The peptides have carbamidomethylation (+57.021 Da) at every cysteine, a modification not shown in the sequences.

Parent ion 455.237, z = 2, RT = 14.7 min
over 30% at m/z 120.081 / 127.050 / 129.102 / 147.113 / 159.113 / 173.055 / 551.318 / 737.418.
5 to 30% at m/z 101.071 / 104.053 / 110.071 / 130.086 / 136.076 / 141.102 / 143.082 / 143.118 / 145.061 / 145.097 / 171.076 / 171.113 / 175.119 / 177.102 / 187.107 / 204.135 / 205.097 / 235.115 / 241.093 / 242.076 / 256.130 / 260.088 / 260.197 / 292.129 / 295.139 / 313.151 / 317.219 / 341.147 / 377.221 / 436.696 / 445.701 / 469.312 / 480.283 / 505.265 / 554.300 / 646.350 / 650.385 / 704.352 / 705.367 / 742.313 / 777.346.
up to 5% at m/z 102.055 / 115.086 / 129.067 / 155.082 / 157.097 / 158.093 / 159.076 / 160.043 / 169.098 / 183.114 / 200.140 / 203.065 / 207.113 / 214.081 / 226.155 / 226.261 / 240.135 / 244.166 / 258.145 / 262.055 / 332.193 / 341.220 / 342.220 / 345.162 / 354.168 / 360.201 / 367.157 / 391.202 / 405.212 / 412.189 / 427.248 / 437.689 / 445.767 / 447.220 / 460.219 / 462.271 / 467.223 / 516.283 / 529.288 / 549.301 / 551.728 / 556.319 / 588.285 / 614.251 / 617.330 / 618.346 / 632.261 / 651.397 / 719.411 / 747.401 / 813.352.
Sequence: GDSVAYGLK
Assignment confidence: 99%
Chemical formula: C40H64N10O14 | Calculated mass: 908.4603 Da | Matched intensity: 45% | Residues the ladder does not order: G1-D2
Peak annotations:
  129.102 y1-H2O
  130.086 y1-NH3
  136.076 imm(Y)
  145.061 a2
  147.113 y1
  173.055 b2
  240.135 int(SVA-H2O)
  242.076 b3-H2O
  258.145 int(SVA)
  260.088 b3
  260.197 y2
  292.129 int(AYG)
  317.219 y3
  341.147 b4-H2O
  405.212 int(AYGL)
  462.271 y4-H2O
  480.283 y4
  551.318 y5
  632.261 b7-H2O
  650.385 y6
  719.411 y7-H2O
  737.418 y7

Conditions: Protease for the digest: trypsin. The peptides were measured on Orbitrap Exploris 480.